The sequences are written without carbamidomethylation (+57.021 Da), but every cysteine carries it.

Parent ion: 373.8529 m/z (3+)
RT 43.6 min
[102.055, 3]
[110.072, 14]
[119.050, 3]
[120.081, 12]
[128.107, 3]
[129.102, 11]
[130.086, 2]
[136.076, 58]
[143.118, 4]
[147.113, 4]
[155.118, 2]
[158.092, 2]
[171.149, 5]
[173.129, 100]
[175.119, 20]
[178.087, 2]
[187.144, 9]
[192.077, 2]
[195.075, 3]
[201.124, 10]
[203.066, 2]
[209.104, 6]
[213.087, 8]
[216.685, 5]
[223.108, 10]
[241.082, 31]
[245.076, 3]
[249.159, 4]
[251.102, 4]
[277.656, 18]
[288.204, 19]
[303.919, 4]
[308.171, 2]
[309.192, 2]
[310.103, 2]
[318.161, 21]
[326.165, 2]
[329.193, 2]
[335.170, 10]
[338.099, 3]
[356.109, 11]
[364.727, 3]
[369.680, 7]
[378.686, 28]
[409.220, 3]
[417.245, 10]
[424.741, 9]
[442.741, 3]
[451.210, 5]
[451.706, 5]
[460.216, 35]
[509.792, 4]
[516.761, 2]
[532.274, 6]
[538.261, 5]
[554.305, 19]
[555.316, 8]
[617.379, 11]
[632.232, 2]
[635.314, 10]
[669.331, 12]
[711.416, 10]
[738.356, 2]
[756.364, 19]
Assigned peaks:
y1 +R	175.119
y2 +L	288.204
y3 +E	417.245
y4 +H	554.305
y4 2+	277.656
y5 +D	669.331
y5 2+	335.170
y6 +S	756.364
y6 2+	378.686
y7 2+ +Y	460.216
y8 2+ +L	516.761
b2 +SL	201.124
y1-NH3	158.092
y5-H2O 2+	326.165
y6-H2O	738.356
y6-H2O 2+	369.680
y7-NH3 2+	451.706
a2	173.129
internal SD	203.066
internal YS-CO	223.108
internal YS	251.102
E immonium	102.055
H immonium	110.072
Y immonium	136.076
Shortlist:
1) SLYSDHELR (prob. 99%)
Matched intensity: 63%

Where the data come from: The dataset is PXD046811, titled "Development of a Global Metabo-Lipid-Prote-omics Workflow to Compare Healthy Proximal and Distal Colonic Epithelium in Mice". Species sampled: Mus musculus. Recorded for this sample: genotype: wild type; health: healthy. For digestion, trypsin was used. Run on Q Exactive HF-X, fragmented with HCD.